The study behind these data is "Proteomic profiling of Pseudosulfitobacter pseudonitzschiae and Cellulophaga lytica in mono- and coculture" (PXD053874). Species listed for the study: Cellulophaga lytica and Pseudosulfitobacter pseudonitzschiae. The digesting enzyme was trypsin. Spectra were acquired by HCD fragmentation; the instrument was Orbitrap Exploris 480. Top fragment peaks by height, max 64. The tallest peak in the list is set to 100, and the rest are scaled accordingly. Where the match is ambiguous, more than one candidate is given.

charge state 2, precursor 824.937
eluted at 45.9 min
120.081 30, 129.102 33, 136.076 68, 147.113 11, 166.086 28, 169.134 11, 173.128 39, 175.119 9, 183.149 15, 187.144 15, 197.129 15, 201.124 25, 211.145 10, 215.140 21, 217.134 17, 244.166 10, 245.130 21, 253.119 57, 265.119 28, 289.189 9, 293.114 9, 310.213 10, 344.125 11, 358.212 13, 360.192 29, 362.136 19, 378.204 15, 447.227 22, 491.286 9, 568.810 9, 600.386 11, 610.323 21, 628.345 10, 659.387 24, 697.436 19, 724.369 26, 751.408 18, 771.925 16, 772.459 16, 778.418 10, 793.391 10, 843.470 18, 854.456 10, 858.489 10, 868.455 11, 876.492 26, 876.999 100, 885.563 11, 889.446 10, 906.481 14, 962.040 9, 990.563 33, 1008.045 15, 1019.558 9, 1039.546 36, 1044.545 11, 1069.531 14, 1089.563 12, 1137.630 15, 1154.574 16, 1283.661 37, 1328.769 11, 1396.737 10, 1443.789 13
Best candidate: ITYLQKEYPFISF, 99%
PTMs: none
Chemical formula: C82H117N15O21
Intensity explained: 35%
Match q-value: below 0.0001
Species: Cellulophaga lytica
Labelled peaks: 120.081 [F immonium] | 136.076 [Y immonium] | 166.086 [y1] | 187.144 [a2] | 197.129 [b2-H2O] | 215.140 [b2] | 253.119 [y2] | 358.212 [int PFI] | 360.192 [b3-H2O] | 378.204 [b3] | 491.286 [b4] | 568.810 [b9 2+] | 610.323 [y5] | 876.492 [b7] | 1039.546 [b8] | 1283.661 [b10] | 1396.737 [b11]